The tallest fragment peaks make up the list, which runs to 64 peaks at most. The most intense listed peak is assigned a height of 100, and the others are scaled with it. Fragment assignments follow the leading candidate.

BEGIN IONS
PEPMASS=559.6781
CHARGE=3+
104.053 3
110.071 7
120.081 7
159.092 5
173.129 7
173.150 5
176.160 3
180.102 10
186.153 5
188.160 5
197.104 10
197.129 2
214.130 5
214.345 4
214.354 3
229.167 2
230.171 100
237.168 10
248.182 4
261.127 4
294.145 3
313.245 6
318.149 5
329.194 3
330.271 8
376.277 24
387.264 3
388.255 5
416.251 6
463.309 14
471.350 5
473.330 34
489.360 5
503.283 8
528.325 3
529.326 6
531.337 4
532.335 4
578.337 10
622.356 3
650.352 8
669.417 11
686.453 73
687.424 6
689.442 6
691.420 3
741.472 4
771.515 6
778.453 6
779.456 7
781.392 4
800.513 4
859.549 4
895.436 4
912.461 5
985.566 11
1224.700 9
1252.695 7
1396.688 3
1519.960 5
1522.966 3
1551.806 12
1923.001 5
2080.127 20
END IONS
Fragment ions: 376.277 [y1] | 463.309 [y2] | 578.337 [y3] | 691.420 [y4] | 778.453 [y5] | 687.424 [b4] | 800.513 [b5] | 669.417 [b4-H2O] | 230.171 [tag ion]
Sequences that fit:
1. ESIK(tmt)LVSIDSK(tmt) | 90%
Elemental formula: C69[13C]8H135N15[15N]2O23; Matched intensity: 30%; Order taken from the database: E1-K4

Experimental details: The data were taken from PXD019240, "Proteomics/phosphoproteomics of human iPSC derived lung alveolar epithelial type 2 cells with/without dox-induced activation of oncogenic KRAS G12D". Biological source: Homo sapiens. The sample: strain: iPSC line with NKX2-1 GFP and SFTPC tdTomato reporters; material: iPSC-derived alveolar epithelial type 2 cells; genotype: doxycycline-inducible KRAS G12D in AAVS1; extract: whole proteome; tmt mix: doxycycline vs vehicle. The sample was digested using trypsin. MS instrument: Q Exactive HF-X. These are deconvoluted peaks, so an ion of higher charge, the precursor included, can appear at its 1+ m/z.